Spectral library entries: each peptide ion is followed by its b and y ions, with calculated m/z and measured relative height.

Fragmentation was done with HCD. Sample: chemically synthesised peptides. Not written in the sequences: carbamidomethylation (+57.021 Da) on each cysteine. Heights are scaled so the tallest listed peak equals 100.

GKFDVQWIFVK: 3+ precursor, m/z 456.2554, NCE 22
147.11 (10) y1+
186.12 (9) b2+
197.13 (1) y3++
224.61 (1) b4++
246.18 (10) y2+
253.67 (6) y4++
274.15 (7) b5++
333.19 (2) b3+
338.18 (13) b6++
346.71 (8) y5++
393.25 (40) y3+
410.74 (6) y6++
431.22 (6) b7++
448.22 (23) b4+
460.27 (1) y7++
487.76 (2) b8++
506.33 (44) y4+
547.29 (38) b5+
675.35 (21) b6+
692.41 (100) y5+
820.47 (8) y6+
861.43 (9) b7+
974.51 (1) b8+
1121.58 (2) b9+

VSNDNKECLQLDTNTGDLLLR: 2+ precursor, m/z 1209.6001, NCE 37
175.12 (66) y1+
187.11 (10) b2+
288.20 (14) y2+
514.37 (100) y4+
629.40 (12) y5+
787.36 (20) b7+
901.51 (22) y8+
1002.56 (87) y9+
1117.58 (54) y10+
1230.67 (43) y11+
1358.73 (27) y12+
1471.81 (16) y13+
1631.84 (35) y14+
1760.88 (23) y15+

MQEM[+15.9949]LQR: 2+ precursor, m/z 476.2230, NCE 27
175.12 (14) y1+
260.11 (40) b2+
282.15 (1) y4++
303.18 (12) y2+
346.67 (1) y5++
389.15 (6) b3+
410.70 (16) y6++
416.26 (12) y3+
536.18 (3) b4+
563.30 (19) y4+
649.27 (2) b5+
692.34 (100) y5+
777.33 (1) b6+
820.40 (28) y6+

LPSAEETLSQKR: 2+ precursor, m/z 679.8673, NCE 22
175.12 (27) y1+
211.14 (7) b2+
303.21 (8) y2+
498.26 (13) b5+
518.30 (17) y4+
574.80 (33) y10++
623.33 (100) y11++
627.30 (9) b6+
732.44 (11) y6+
841.43 (7) b8+
861.48 (16) y7+
990.52 (11) y8+
1061.56 (9) y9+
1148.59 (26) y10+
1184.62 (13) b11+

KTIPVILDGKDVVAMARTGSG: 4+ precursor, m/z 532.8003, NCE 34
163.07 (12) y2+
230.15 (5) b2+
270.18 (3) b5++
321.14 (2) y4+
340.16 (11) y7++
343.23 (29) b3+
375.68 (4) y8++
440.29 (10) b4+
477.24 (17) y5+
539.36 (50) b5+
548.28 (100) y6+
590.85 (30) b11++
596.31 (3) y12++
624.82 (10) y13++
640.38 (31) b12++
652.44 (26) b6+
679.32 (75) y7+
682.34 (20) y14++
689.92 (8) b13++
738.88 (18) y15++
750.36 (82) y8+
765.52 (5) b7+
795.42 (3) y16++
849.42 (14) y9+
948.49 (5) y10+
1063.52 (7) y11+